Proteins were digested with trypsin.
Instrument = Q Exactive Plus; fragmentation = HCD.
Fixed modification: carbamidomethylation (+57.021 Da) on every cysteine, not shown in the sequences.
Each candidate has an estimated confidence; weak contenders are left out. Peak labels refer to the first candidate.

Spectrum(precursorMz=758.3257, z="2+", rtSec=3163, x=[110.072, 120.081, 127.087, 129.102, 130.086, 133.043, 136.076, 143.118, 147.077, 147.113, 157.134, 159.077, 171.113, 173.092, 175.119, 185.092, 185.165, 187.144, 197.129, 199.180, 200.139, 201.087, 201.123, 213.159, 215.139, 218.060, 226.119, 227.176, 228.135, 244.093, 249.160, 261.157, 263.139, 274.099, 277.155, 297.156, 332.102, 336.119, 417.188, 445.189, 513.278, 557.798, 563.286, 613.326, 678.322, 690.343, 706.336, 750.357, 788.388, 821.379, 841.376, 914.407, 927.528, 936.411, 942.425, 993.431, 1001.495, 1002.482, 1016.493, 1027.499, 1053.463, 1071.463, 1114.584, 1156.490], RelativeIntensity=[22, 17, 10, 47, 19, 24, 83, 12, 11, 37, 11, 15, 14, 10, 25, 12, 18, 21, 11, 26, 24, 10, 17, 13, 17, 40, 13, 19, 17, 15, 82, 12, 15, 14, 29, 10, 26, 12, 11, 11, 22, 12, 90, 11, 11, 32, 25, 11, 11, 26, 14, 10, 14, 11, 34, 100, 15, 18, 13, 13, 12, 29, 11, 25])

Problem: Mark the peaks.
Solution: 147.11 y1, 563.29 y5, 841.38 y7, 942.43 y8, 1071.46 y9, 218.06 b2, 332.10 b3, 445.19 b4, 129.10 y1-18, 130.09 y1-17, 1053.46 y9-18, 417.19 a4, 133.04 immonium C(cam), 136.08 immonium Y

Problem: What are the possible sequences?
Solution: GCNLETYDPSTMK
Confidence: confident, 99%

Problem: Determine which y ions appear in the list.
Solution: y1, y5, y7, y8 and y9.